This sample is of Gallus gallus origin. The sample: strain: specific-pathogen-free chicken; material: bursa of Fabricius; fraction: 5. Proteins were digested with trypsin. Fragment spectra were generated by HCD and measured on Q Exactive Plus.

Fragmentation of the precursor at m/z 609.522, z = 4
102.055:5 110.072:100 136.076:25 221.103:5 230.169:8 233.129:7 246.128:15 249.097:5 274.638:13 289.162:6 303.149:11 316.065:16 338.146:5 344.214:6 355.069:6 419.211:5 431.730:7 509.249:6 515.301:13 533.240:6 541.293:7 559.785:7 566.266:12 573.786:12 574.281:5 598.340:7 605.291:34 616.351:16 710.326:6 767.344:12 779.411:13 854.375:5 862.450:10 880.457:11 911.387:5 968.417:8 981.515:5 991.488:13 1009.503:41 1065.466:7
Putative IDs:
  [TMT6plex]-NM[Oxidation]GGPYGGGNYGPGGSGGSGGYGGR: probable, 90%
Formula: C98[13C]4H148N31[15N]O36S
Calculated monoisotopic mass: 2434.0559 Da
Explained intensity: 29%
Bond coverage: 10 of 24
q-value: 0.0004
Protein match: Heteroous nuclear ribonucleoprotein A2/B1 (HNRNPA2B1, Q5ZME1)
Observed mass: 2434.059 Da
Order not fixed by the main ion series: M2-G4, P5-G12, G18-S19, G21-Y22, G23-R25
Marked peaks: 136.076 (immonium Y), 230.169 (tag ion), 289.162 (y3), 344.214 (b1), 509.249 (y5), 533.240 (y13++), 541.293 (b4-CH4SO), 566.266 (y6), 605.291 (b4), 710.326 (y8), 767.344 (y9), 854.375 (y10), 968.417 (y12), 1065.466 (y13)